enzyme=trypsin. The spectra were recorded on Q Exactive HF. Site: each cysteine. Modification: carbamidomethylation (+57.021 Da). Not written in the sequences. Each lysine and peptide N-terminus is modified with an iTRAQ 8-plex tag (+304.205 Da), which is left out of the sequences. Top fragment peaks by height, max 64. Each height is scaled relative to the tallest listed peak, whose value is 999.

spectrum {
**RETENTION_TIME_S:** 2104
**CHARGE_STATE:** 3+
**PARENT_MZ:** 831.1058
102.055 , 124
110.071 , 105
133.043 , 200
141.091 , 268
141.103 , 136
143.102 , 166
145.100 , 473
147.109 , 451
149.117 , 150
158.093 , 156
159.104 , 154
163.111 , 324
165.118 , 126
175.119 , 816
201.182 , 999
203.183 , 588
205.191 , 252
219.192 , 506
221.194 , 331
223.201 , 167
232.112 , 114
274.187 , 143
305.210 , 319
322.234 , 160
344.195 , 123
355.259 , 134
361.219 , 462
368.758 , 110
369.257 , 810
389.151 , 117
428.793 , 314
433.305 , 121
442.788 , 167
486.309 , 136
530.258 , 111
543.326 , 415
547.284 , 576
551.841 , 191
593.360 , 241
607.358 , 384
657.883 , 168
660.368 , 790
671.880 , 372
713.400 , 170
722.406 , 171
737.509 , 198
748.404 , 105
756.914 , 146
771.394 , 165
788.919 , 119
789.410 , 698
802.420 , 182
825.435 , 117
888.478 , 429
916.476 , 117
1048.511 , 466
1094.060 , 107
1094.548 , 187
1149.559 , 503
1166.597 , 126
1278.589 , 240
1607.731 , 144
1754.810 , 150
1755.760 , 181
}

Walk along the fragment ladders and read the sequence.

Precursor: m/z 831.1058; charge: 3+; neutral mass: 2490.296 Da.

y series, reading in from the C-terminus, initial value water plus a proton (19.018):
y1 175.119: +156.101 = R
y2 274.187: +99.068 = V
y3 361.219: +87.032 = S
y? 547.284: +186.065 = a mass that would fit W, or A + D, or E + G
y? 660.368: +113.084 = L/I
y? 789.410: +129.042 = E
y? 888.478: +99.068 = V
y? 1048.511: +160.033 = C(+57.02)
y? 1149.559: +101.048 = T
y? 1278.589: +129.030 = E
y? 1607.731: +329.142 = a stretch that the mass alone does not identify
y? 1754.810: +147.079 = F
Beyond the last y ion, up to the whole peptide (MH+): 736.49 = K(+304.21) with the terminal +304.21

That gives KF<gap 329.142>ETCVEL<gap 186.065>SVR; these steps do not settle the rest. Leu and Ile weigh the same, so both are written L.

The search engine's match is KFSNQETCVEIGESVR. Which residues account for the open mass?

Gap 329.142 -> SNQ (329.134)
Gap 186.065 -> GE (186.064)
Total: 2490.300 Da calculated, 2490.296 Da from the precursor.

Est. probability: 99%
Interpreted peaks: 102.055 [imm. E] | 133.043 [imm. C(cam)] | 158.093 [y1-17] | 175.119 [y1] | 274.187 [y2] | 305.210 [cleaved tag] | 344.195 [y3-17] | 361.219 [y3] | 369.257 [b1^2] | 389.151 [int(CVE)] | 442.788 [b2^2] | 486.309 [b3^2] | 530.258 [y5-17] | 543.326 [b4^2] | 547.284 [y5] | 607.358 [b5^2] | 660.368 [y6] | 671.880 [b6^2] | 713.400 [b7-18^2] | 722.406 [b7^2] | 737.509 [b1] | 771.394 [y7-18] | 789.410 [y7] | 802.420 [b8^2] | 825.435 [precursor-17^3] | 888.478 [y8] | 916.476 [b10^2] | 1048.511 [y9] | 1149.559 [y10] | 1278.589 [y11] | 1607.731 [y14] | 1754.810 [y15]